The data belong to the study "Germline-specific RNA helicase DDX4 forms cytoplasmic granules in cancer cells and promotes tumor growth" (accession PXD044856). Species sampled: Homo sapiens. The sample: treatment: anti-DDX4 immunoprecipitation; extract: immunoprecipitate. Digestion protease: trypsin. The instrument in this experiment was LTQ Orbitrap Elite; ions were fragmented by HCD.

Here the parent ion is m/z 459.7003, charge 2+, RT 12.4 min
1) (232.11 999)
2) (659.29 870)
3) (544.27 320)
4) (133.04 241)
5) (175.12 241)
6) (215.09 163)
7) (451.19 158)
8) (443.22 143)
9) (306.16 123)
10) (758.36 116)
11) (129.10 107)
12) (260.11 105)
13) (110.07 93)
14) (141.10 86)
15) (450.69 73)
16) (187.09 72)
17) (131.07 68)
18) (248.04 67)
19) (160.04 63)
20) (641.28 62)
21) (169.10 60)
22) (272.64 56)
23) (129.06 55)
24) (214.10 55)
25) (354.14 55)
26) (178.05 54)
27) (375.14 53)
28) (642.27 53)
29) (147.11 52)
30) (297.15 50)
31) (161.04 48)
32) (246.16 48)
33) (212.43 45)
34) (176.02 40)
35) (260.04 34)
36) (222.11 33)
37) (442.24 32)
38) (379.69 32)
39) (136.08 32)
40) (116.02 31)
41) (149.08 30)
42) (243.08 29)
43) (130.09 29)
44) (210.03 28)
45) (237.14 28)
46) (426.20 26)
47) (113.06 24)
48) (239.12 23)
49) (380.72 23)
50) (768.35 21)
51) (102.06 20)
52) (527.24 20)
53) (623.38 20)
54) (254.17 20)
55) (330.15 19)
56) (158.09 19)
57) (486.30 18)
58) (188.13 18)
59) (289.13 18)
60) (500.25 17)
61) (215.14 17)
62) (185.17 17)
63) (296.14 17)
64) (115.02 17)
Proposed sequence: C[Carbamidomethyl]VHSQC[Carbamidomethyl]K, 40%
Neutral mass: 917.386 Da
Identified fragments:
1) (232.11 999) <a2>
2) (659.29 870) <y5>
3) (544.27 320) <n/a>
4) (133.04 241) <a1>
5) (175.12 241) <n/a>
6) (215.09 163) <n/a>
7) (451.19 158) <precursor-NH3^2>
8) (443.22 143) <n/a>
9) (306.16 123) <n/a>
10) (758.36 116) <y6>
11) (129.10 107) <y1-H2O>
12) (260.11 105) <b2>
13) (110.07 93) <Imm-H>
14) (141.10 86) <n/a>
15) (450.69 73) <precursor-H2O^2>
16) (187.09 72) <n/a>
17) (131.07 68) <n/a>
18) (248.04 67) <n/a>
19) (160.04 63) <n/a>
20) (641.28 62) <y5-H2O>
21) (169.10 60) <n/a>
22) (272.64 56) <n/a>
23) (129.06 55) <n/a>
24) (214.10 55) <n/a>
25) (354.14 55) <n/a>
26) (178.05 54) <n/a>
27) (375.14 53) <n/a>
28) (642.27 53) <y5-NH3>
29) (147.11 52) <y1>
30) (297.15 50) <n/a>
31) (161.04 48) <n/a>
32) (246.16 48) <n/a>
33) (212.43 45) <n/a>
34) (176.02 40) <n/a>
35) (260.04 34) <n/a>
36) (222.11 33) <n/a>
37) (442.24 32) <n/a>
38) (379.69 32) <y6^2>
39) (136.08 32) <n/a>
40) (116.02 31) <n/a>
41) (149.08 30) <n/a>
42) (243.08 29) <n/a>
43) (130.09 29) <y1-NH3>
44) (210.03 28) <n/a>
45) (237.14 28) <internal VH>
46) (426.20 26) <n/a>
47) (113.06 24) <n/a>
48) (239.12 23) <n/a>
49) (380.72 23) <n/a>
50) (768.35 21) <n/a>
51) (102.06 20) <n/a>
52) (527.24 20) <n/a>
53) (623.38 20) <n/a>
54) (254.17 20) <n/a>
55) (330.15 19) <y5^2>
56) (158.09 19) <n/a>
57) (486.30 18) <n/a>
58) (188.13 18) <n/a>
59) (289.13 18) <y2-H2O>
60) (500.25 17) <n/a>
61) (215.14 17) <n/a>
62) (185.17 17) <n/a>
63) (296.14 17) <n/a>
64) (115.02 17) <n/a>